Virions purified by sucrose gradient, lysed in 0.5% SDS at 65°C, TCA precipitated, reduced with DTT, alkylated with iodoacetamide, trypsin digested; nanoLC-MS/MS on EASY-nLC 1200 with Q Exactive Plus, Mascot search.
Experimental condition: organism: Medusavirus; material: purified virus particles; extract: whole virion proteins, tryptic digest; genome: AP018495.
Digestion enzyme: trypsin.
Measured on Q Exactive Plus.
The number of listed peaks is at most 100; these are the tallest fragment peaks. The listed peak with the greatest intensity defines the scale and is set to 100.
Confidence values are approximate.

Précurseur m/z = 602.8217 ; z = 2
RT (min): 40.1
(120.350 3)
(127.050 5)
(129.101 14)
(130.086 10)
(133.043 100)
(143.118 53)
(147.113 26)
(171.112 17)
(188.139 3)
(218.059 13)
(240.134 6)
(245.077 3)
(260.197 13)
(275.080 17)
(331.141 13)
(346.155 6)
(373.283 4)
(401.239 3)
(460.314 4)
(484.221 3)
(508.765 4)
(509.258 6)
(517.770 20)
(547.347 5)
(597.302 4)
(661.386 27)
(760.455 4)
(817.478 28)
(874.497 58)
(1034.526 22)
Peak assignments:
  147.11 y1
  260.20 y2
  373.28 y3
  460.31 y4
  547.35 y5
  661.39 y6
  760.46 y7
  817.48 y8
  874.50 y9
  1034.53 y10
  517.77 y10++
  171.11 b2
  331.14 b3
  129.10 y1-H2O
  130.09 y1-NH3
  508.77 y10-H2O++
  509.26 y10-NH3++
  143.12 a2
  218.06 C(+57.02)G internal
  275.08 C(+57.02)GG internal
  401.24 SSII internal
  133.04 immonium C(cam)
Possible sequences: {"GLC(+57.02)GGVNSSIIK": "near certain"}
Elemental formula: C50H89N15O17S
Calculated mass: 1203.6282 Da
Bond coverage: 10 of 11